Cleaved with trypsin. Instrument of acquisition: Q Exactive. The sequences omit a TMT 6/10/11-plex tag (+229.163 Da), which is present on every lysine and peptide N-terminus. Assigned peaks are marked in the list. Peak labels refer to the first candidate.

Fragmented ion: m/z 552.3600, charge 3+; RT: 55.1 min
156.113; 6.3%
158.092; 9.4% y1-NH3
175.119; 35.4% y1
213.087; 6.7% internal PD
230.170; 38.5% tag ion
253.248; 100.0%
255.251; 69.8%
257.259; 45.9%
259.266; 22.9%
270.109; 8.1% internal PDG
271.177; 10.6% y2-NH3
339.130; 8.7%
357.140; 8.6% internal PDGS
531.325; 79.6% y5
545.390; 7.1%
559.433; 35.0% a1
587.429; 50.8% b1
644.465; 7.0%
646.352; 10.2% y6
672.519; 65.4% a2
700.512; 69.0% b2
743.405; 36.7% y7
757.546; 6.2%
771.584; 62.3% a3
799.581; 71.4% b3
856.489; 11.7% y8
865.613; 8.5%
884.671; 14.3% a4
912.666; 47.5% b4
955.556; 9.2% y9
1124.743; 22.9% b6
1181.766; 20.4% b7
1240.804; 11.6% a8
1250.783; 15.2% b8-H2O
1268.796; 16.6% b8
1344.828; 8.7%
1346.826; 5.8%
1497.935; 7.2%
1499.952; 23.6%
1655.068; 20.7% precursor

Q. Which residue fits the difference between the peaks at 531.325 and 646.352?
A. Taking the difference yields 115.027, in agreement with aspartate (D), residue mass 115.027.

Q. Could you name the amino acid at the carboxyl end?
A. Arginine (R)

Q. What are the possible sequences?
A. KLVLPDGSVLR
Certainty: 99%

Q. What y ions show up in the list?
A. y1, y5, y6, y7, y8 and y9.